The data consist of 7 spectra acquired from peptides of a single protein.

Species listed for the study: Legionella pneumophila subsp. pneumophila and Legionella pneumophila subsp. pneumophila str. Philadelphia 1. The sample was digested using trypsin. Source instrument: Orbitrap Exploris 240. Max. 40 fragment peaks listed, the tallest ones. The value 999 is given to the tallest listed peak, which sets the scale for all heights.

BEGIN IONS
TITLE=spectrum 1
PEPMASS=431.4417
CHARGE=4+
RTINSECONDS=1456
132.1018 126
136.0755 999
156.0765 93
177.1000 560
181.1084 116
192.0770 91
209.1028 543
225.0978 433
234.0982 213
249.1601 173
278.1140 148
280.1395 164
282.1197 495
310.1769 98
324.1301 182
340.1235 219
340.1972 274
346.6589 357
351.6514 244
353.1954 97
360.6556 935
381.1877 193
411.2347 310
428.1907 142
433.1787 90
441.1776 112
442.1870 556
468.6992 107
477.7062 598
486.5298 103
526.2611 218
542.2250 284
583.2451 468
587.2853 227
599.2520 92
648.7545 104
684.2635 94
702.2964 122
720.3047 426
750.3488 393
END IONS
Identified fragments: y1 +L at 132.1018; y3 +HA at 340.1972; y4 +A at 411.2347; y5 +D at 526.2611; b2 +HS at 225.0978; b3 +G at 282.1197; b4 +V at 381.1877; b6 +SD at 583.2451; b7 +H at 720.3047; b7(2+) at 360.6556; b8(2+) +Y at 442.1870; b9(2+) +A at 477.7062; b10(2+) +E at 542.2250; b11(2+) +N at 599.2520; b7-H2O at 702.2964; b7-H2O(2+) at 351.6514; b8-H2O(2+) at 433.1787; b9-H2O(2+) at 468.6992; a4 at 353.1954; AH-CO internal at 181.1084; AH internal at 209.1028; AHA internal at 280.1395; DAH internal at 324.1301; SDH internal at 340.1235; imm(Y) at 136.0755
Candidate: HSGVSDHYAENDAHAL
Probability: 99%

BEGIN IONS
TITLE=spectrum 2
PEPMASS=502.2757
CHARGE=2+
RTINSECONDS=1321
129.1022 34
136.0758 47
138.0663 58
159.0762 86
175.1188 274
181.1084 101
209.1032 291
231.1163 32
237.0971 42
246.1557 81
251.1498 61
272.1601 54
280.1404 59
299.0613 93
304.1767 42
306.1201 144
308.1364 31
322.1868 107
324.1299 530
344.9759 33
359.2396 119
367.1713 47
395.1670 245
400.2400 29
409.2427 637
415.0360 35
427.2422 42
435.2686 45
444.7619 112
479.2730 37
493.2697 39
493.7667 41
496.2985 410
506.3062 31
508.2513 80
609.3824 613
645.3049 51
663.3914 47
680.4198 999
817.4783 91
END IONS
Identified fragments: y1 +R at 175.1188; y2 +A at 246.1557; y3 +L at 359.2396; y4 +H at 496.2985; y5 +L at 609.3824; y6 +A at 680.4198; y7 +H at 817.4783; y7(2+) at 409.2427; y8(2+) +A at 444.7619; b3 +DAH at 324.1299; b4 +A at 395.1670; b5 +L at 508.2513; b6 +H at 645.3049; y4-NH3 at 479.2730; y6-NH3 at 663.3914; b3-H2O at 306.1201; a2 at 159.0762; a4 at 367.1713; precursor-H2O(2+) at 493.2697; precursor-NH3(2+) at 493.7667; AH-CO internal at 181.1084; AH internal at 209.1032; LH internal at 251.1498; AHA internal at 280.1404; HAL internal at 322.1868; ALHL internal at 435.2686
Candidate: DAHALHLAR
Probability: 99%

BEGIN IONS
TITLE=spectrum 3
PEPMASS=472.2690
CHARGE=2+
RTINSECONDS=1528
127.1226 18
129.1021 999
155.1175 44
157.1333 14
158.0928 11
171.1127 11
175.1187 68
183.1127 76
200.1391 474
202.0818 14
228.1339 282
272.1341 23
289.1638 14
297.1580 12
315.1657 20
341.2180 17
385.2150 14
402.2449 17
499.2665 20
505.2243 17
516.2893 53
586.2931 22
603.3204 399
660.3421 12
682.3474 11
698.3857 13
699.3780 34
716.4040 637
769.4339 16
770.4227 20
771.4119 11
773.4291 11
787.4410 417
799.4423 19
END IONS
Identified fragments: y1 +R at 175.1187; y2 +N at 289.1638; y3 +L at 402.2449; y4 +N at 516.2893; y5 +S at 603.3204; y6 +I at 716.4040; y7 +A at 787.4410; b2 +(+57.02)-VA at 228.1339; b3 +I at 341.2180; y1-NH3 at 158.0928; y2-NH3 at 272.1341; y3-NH3 at 385.2150; y4-NH3 at 499.2665; y5-NH3 at 586.2931; y6-NH3 at 699.3780; a1 at 129.1021; a2 at 200.1391; SN internal at 202.0818; ISN-H2O internal at 297.1580; ISN internal at 315.1657
Candidate: (+57.02)-VAISNLNR
Probability: 85%

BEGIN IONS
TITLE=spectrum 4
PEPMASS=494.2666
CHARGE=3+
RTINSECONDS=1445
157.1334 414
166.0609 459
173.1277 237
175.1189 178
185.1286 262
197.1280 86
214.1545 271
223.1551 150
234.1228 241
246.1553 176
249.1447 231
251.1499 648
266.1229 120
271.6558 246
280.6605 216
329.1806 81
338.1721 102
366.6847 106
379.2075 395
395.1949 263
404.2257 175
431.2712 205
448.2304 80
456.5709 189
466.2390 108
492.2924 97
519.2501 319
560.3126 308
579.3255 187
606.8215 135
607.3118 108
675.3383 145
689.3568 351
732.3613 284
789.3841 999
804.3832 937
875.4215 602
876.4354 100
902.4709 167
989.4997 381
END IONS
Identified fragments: y1 +R at 175.1189; y2 +A at 246.1553; y3 +K(+57.02) at 431.2712; y4 +E at 560.3126; y4(2+) at 280.6605; y5 +D at 675.3383; y5(2+) at 338.1721; y6 +G at 732.3613; y6(2+) at 366.6847; y7 +G at 789.3841; y7(2+) at 395.1949; y8 +L at 902.4709; y9 +S at 989.4997; y12(3+) +HQI at 456.5709; b2 +IH at 251.1499; b3 +Q at 379.2075; b4 +I at 492.2924; b5 +S at 579.3255; y4-H2O(2+) at 271.6558; y11-H2O(2+) at 606.8215; y11-NH3(2+) at 607.3118; a2 at 223.1551; HQ internal at 266.1229; QIS internal at 329.1806; HQIS internal at 466.2390
Candidate: IHQISLGGDEK(+57.02)AR
Probability: 90%

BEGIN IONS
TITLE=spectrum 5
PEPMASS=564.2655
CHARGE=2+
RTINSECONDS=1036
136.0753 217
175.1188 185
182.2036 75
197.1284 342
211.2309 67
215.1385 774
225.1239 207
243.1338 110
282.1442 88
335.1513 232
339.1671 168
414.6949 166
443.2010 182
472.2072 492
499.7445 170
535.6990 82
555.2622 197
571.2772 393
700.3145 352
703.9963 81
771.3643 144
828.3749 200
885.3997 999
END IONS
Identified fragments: y1 +R at 175.1188; y2 +C(+57.02) at 335.1513; y3 +H at 472.2072; y4 +V at 571.2772; y5 +E at 700.3145; y6 +A at 771.3643; y7 +G at 828.3749; y7(2+) at 414.6949; y8 +G at 885.3997; y8(2+) at 443.2010; y9(2+) +L at 499.7445; b2 +EL at 243.1338; b2-H2O at 225.1239; b3-H2O at 282.1442; b4-H2O at 339.1671; a2 at 215.1385; precursor-H2O(2+) at 555.2622
Candidate: ELGGAEVHC(+57.02)R
Probability: 99%

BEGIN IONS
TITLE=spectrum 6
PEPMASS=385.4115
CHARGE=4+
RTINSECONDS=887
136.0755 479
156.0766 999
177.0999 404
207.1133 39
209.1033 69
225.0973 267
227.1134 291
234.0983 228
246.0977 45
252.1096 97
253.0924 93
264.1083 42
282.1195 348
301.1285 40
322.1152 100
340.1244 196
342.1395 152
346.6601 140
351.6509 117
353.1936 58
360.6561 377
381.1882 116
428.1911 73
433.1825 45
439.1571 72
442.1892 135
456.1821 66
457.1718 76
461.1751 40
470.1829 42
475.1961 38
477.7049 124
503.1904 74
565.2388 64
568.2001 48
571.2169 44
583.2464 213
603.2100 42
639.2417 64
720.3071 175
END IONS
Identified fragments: y1 +H at 156.0766; y2 +A at 227.1134; y3 +D at 342.1395; y4 +N at 456.1821; b2 +HS at 225.0973; b3 +G at 282.1195; b4 +V at 381.1882; b6 +SD at 583.2464; b7 +H at 720.3071; b7(2+) at 360.6561; b8(2+) +Y at 442.1892; b9(2+) +A at 477.7049; y2-H2O at 209.1033; y4-NH3 at 439.1571; y5-NH3 at 568.2001; y6-NH3 at 639.2417; y8-NH3(2+) at 470.1829; y10-NH3(2+) at 571.2169; b3-H2O at 264.1083; b6-H2O at 565.2388; b7-H2O(2+) at 351.6509; b8-H2O(2+) at 433.1825; a4 at 353.1936; DH internal at 253.0924; HY internal at 301.1285; SDH-H2O internal at 322.1152; SDH internal at 340.1244; SDHY internal at 503.1904; imm(Y) at 136.0755
Candidate: HSGVSDHYAENDAH
Probability: 99%

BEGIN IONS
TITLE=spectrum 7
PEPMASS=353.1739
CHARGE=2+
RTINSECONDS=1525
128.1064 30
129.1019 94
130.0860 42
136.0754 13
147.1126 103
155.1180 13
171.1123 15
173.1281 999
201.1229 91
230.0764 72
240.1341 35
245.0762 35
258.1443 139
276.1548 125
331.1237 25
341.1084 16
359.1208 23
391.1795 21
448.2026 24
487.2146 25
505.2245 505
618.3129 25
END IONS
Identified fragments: y1 +K at 147.1126; y2 +E at 276.1548; y3 +D at 391.1795; y4 +G at 448.2026; y5 +G at 505.2245; y6 +L at 618.3129; b2 +SL at 201.1229; b3 +G at 258.1443; y1-H2O at 129.1019; y1-NH3 at 130.0860; y5-H2O at 487.2146; b3-H2O at 240.1341; a2 at 173.1281; LG internal at 171.1123; GGD internal at 230.0764; DE internal at 245.0762; GGDE internal at 359.1208
Candidate: SLGGDEK
Probability: 99%

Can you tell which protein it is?
Propionyl CoA carboxylase beta subunit (lpg1827, Q5ZUH1, Legionella pneumophila).

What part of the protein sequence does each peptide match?
IHQISLGGDEKAR (33-45), SLGGDEK (37-43), ELGGAEVHCR (231-240), HSGVSDHYAENDAH (241-254), HSGVSDHYAENDAHAL (241-256), DAHALHLAR (252-260), VAISNLNR (261-268).

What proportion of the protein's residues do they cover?
Covered residues: 51/535 (10%).